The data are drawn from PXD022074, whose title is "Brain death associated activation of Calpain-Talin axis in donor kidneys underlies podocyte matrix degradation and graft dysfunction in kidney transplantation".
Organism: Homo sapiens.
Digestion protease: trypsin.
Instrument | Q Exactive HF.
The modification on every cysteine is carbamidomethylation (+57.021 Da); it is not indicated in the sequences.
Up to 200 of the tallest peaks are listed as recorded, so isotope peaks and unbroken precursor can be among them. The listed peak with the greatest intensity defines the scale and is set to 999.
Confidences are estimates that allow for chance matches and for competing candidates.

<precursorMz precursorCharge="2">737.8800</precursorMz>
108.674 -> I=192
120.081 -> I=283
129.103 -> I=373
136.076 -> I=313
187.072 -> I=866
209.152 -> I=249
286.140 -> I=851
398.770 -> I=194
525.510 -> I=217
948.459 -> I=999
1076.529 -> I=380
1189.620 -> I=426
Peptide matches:
1. DAVLQGMFYFRK (confidence 90%)
Formula: C69H103N17O17S; Theoretical neutral mass: 1473.7439 Da; Intensity explained: 84%; Cleavages seen: 4 of 11; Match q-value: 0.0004; Source protein: Glutamate--cysteine ligase catalytic subunit (GCLC, P48506); Protein positions: 477-488; Organism: Homo sapiens; Stretches of unproven order: D1-A2, G6-K12
Peaks accounted for: y7 (948.459), y8 (1076.529), y9 (1189.620), b2 (187.072), b3 (286.140), y1-H2O (129.103), Imm-F (120.081), Imm-Y (136.076)